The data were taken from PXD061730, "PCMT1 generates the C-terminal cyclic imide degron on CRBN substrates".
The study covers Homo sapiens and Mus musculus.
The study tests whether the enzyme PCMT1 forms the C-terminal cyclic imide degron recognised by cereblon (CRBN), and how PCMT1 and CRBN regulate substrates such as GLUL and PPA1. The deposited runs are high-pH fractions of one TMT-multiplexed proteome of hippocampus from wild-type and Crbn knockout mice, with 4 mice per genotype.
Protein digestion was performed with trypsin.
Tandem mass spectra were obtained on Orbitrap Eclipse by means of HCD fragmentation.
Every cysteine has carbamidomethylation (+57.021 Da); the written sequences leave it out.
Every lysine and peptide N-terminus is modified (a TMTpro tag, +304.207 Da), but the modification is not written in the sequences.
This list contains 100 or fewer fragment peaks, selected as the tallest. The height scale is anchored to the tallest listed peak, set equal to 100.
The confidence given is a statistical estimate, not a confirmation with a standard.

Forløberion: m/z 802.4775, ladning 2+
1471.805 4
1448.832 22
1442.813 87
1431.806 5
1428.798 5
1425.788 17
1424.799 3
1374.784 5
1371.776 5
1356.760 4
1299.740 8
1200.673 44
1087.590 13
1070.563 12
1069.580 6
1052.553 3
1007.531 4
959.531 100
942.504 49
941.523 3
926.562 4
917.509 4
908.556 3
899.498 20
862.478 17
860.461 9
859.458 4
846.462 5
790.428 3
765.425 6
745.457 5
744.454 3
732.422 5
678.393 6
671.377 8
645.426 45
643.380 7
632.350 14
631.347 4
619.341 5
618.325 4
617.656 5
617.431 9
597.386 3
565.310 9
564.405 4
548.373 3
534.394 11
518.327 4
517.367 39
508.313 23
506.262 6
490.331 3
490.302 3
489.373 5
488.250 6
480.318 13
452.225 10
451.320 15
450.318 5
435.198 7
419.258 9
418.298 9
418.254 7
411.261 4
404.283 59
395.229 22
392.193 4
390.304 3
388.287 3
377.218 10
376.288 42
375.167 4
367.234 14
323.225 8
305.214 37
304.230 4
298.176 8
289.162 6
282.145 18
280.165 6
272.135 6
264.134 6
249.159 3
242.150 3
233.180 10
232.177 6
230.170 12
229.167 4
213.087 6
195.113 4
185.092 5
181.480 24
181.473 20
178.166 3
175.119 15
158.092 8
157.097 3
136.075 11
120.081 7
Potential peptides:
#1 VLQPPSILYGGR (confidence 99%)
Modified residues: only the fixed ones
Elemental formula: C68[13C]7H123N17[15N]2O19
Monoisotopic mass: 1602.9418 Da
Mass error: -0.9 ppm
Explained intensity: 57%
Cleavages seen: 10 of 11
Observed mass: 1602.940 Da
Residues the ladder does not order: none
Annotated peaks: 136.08: Imm-Y, 157.10: int. PS-CO, 158.09: y1-NH3, 175.12: y1, 185.09: int. PS, 195.11: int. PP, 242.15: int. LQ, 264.13: int. PPS-H2O, 272.14: y3-NH3, 280.17: int. PSI-H2O, 282.15: int. PPS, 289.16: y3, 298.18: int. PSI, 305.21: tag ion, 376.29: a1, 395.23: int. PPSI, 404.28: b1, 411.26: int. PSIL, 435.20: y4-NH3, 452.23: y4, 489.37: a2, 508.31: int. PPSIL, 517.37: b2, 565.31: y5, 617.43: a3, 631.35: int. PSILYG, 645.43: b3, 671.38: int. PPSILY, 678.39: y6, 765.43: y7, 862.48: y8, 908.56: b6-H2O, 926.56: b6, 941.52: y9-H2O, 942.50: y9-NH3, 959.53: y9, 1069.58: y10-H2O, 1070.56: y10-NH3, 1087.59: y10, 1200.67: y11